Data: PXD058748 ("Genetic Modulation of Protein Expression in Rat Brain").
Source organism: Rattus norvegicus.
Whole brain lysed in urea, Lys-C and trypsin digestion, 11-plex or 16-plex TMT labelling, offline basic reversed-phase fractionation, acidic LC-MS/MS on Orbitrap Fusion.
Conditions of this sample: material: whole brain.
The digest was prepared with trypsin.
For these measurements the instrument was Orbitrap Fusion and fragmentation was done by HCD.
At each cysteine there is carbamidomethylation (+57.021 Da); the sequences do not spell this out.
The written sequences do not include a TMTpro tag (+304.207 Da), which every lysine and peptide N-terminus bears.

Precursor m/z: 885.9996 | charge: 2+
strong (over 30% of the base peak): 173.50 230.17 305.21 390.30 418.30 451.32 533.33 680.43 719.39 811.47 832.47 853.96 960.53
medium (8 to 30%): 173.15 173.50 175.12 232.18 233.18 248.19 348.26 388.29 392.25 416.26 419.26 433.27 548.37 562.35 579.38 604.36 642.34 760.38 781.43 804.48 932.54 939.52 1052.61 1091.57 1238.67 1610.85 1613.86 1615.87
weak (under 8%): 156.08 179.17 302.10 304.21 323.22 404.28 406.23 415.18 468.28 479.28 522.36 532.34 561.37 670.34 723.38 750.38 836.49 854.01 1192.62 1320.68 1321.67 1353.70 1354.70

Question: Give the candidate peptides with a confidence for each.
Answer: IDADIQMTQK
Certainty: 99%

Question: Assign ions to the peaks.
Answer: {"y1": 451.32, "y2": 579.38, "y3": 680.43, "y4": 811.47, "y5": 939.52, "y6": 1052.61, "y8": 1238.67, "y9": 1353.70, "b1": 418.30, "b2": 533.33, "b3": 604.36, "b4": 719.39, "b5": 832.47, "b6": 960.53, "b7": 1091.57, "b8": 1192.62, "b9": 1320.68, "y2-H2O": 561.37, "y2-NH3": 562.35, "a1": 390.30, "a5": 804.48, "a6": 932.54, "internal-DAD": 302.10, "internal-DADI": 415.18, "cleaved tag": 305.21, "b9 isotope": 1321.67, "y9 isotope": 1354.70}

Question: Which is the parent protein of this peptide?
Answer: RAB, member of RAS oncogene family like 2 (Rabl2, A0A0G2QC52), residues 162 to 171.

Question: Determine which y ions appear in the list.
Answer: y1, y2, y3, y4, y5, y6, y8 and y9.